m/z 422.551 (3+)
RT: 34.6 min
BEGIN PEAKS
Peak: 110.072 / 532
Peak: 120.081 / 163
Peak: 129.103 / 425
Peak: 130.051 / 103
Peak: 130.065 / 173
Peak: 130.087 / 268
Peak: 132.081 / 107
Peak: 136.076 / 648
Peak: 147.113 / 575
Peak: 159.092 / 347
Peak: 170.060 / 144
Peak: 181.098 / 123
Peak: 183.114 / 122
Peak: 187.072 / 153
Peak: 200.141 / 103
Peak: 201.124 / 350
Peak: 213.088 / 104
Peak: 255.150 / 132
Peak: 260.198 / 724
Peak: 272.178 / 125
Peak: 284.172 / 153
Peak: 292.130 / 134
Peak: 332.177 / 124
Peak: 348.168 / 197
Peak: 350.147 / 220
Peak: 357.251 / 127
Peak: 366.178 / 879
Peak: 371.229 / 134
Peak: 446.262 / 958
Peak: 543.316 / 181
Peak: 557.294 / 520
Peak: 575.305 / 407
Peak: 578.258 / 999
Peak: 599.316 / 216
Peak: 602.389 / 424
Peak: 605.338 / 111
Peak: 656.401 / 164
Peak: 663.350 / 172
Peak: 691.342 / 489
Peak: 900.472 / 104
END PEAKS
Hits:
- DLHPDLEGQ(+0.98)LK [99%]
Modifications: deamidation on Q9; Molecular formula: C55H88N14O20; Intensity explained: 68%; Backbone bonds with an ion: 6 of 10; Order not shown by the fragments: D1-H3, P4-D5, G8-Q9
Interpreted peaks: 110.072 [H immonium]; 129.103 [y1-H2O]; 130.087 [y1-NH3]; 147.113 [y1]; 187.072 [int EG]; 201.124 [a2]; 213.088 [int PD]; 260.198 [y2]; 348.168 [b3-H2O]; 350.147 [int HPD]; 366.178 [b3]; 371.229 [y3-H2O]; 446.262 [y4]; 557.294 [y5-H2O]; 575.305 [y5]; 578.258 [b5]; 663.350 [a6]; 691.342 [b6]; 900.472 [y8]

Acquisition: In terms of species, the sample is from Homo sapiens. enzyme=trypsin. Fragmentation: HCD.